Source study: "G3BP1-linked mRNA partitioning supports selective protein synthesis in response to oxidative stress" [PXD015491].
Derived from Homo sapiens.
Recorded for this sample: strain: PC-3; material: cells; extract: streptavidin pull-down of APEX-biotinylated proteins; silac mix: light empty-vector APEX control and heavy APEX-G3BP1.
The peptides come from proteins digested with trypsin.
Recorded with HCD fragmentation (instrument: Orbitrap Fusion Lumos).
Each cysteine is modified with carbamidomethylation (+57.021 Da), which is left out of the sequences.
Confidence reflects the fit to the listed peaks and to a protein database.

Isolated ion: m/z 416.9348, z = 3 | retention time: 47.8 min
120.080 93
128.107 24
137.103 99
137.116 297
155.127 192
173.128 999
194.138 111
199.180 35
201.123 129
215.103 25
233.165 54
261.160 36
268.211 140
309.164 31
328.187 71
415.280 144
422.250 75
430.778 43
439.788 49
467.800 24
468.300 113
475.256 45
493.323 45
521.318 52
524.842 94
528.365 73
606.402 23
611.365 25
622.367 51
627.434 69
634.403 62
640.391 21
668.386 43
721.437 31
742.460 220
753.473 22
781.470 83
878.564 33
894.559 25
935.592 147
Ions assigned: immonium F (120.080), y1-H2O (137.116), y1 (155.127), a2 (173.128), GK(+8.01) internal (194.138), b2 (201.123), DV internal (215.103), LF-CO internal (233.165), LF internal (261.160), y2 (268.211), GK(+8.01)D internal (309.164), DVL internal (328.187), y3 (415.280), LGK(+8.01)D internal (422.250), y7^2 (439.788), y8^2 (468.300), DVLF internal (475.256), y9^2 (524.842), y4 (528.365), b6 (622.367), y5 (627.434), b7 (721.437), y6 (742.460), y7 (878.564), y8 (935.592)
Best candidate: SLLGK(+8.01)DVLFLK(+8.01) - near certain
Modifications: a heavy SILAC label on K5 and a heavy SILAC label on K11
Formula: C47[13C]12H101N9[15N]4O15
Monoisotopic mass: 1247.7824 Da
Matched intensity: 84%
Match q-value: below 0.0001
Observed mass: 1247.783 Da
Residues whose order the peaks leave open: S1-L2